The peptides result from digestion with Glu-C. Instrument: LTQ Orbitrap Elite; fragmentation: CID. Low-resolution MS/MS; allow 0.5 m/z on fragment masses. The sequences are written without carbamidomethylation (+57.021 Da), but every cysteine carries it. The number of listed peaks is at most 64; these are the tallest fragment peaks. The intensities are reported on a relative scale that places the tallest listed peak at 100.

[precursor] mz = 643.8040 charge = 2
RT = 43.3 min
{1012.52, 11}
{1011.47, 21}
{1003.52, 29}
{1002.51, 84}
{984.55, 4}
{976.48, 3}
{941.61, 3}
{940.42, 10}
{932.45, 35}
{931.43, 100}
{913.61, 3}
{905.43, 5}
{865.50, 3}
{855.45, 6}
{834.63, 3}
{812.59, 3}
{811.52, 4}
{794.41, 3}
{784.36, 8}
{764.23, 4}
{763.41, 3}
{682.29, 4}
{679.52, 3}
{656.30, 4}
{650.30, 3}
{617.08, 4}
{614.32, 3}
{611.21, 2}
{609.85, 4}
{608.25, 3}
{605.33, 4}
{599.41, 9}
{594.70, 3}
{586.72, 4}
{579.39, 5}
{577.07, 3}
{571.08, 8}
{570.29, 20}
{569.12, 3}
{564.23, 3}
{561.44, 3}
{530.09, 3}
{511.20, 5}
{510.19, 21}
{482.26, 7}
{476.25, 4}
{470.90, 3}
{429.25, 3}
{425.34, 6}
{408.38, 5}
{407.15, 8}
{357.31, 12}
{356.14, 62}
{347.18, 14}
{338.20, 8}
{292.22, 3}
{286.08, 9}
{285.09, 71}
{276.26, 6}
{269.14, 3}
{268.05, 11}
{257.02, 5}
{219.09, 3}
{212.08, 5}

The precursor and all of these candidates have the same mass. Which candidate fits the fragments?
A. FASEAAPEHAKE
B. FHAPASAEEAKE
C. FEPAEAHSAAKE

Choice B, FHAPASAEEAKE. Totals of matched b and y ions: 9 for A, 18 for B and 8 for C.

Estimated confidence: near certain, 99%
Interpreted peaks: {"y2": 276.26, "b2": 285.09, "b3-H2O": 338.20, "y3": 347.18, "b3": 356.14, "b3 M+1": 357.31, "y4": 476.25, "y11²⁺ or b11²⁺": 570.29, "y5": 605.33, "b6": 611.21, "b7": 682.29, "y7": 763.41, "b8": 811.52, "b8 M+1": 812.59, "y9": 931.43, "y9 M+1": 932.45, "b9": 940.42, "b9 M+1": 941.61, "y10-H2O": 984.55, "y10": 1002.51, "y10 M+1": 1003.52, "b10": 1011.47, "b10 M+1": 1012.52}